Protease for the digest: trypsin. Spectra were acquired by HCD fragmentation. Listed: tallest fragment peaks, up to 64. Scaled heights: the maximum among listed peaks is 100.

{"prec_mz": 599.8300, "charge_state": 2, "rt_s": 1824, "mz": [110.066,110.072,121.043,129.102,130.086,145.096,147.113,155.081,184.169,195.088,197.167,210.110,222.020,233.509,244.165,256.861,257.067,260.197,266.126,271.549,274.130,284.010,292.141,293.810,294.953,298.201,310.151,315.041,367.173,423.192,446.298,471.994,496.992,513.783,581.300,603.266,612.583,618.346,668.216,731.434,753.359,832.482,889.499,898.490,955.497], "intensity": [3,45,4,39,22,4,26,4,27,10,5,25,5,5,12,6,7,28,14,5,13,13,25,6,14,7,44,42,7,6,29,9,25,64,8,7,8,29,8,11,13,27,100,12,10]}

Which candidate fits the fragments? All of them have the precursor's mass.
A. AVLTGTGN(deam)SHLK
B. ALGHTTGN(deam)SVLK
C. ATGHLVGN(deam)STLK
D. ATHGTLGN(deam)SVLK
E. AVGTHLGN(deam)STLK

Option D. Match counts for b and y ions: 2 for A, 6 for B, 5 for C, 12 for D and 2 for E.

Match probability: 90%
Explained peaks: imm(H) 110.072, y(1)-H2O 129.102, y(1)-NH3 130.086, a(2) 145.096, y(1) 147.113, b(2)-H2O 155.081, int(HG) 195.088, y(2) 260.197, b(3)-H2O 292.141, b(3) 310.151, b(4) 367.173, y(4) 446.298, y(10)^2 513.783, b(6) 581.300, y(6) 618.346, y(7) 731.434, b(8) 753.359, y(8) 832.482, y(9) 889.499